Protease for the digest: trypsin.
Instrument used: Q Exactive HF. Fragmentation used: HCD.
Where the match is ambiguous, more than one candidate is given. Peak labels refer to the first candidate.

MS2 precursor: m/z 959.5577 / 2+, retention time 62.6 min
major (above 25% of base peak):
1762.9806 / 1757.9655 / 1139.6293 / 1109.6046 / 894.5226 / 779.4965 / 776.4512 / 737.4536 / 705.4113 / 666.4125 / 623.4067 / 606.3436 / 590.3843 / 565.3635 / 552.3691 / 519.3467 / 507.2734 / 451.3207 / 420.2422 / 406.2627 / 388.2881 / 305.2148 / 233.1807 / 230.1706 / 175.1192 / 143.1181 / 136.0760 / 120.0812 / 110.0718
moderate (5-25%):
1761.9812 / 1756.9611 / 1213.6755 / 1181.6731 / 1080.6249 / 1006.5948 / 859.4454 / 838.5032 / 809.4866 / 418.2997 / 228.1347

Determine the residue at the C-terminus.
K (lysine).

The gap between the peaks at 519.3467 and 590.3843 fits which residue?
The residue matching the gap of 71.0376 is alanine (A), residue mass 71.0371.

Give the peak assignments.
451.32  y1 +K[TMTpro]
565.36  y2 +N
666.41  y3 +T
779.50  y4 +L
894.52  y5 +D
1080.62  y7 +SV
1181.67  y8 +T
406.26  b1 +[TMTpro]-T
519.35  b2 +L
590.38  b3 +A
737.45  b4 +F
838.50  b5 +T
1139.63  b8 +SVD
1006.59  b7-H2O
120.08  immonium F
305.21  whole tag

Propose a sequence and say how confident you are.
[TMTpro]-TLAFTSVDLTNK[TMTpro] (high, 90%)

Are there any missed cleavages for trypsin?
Zero.

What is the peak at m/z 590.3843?
The m/z 590.3843 peak is b3, meaning the first 3 residues (TLA), charge 1+.

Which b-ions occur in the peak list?
b1, b2, b3, b4, b5 and b8.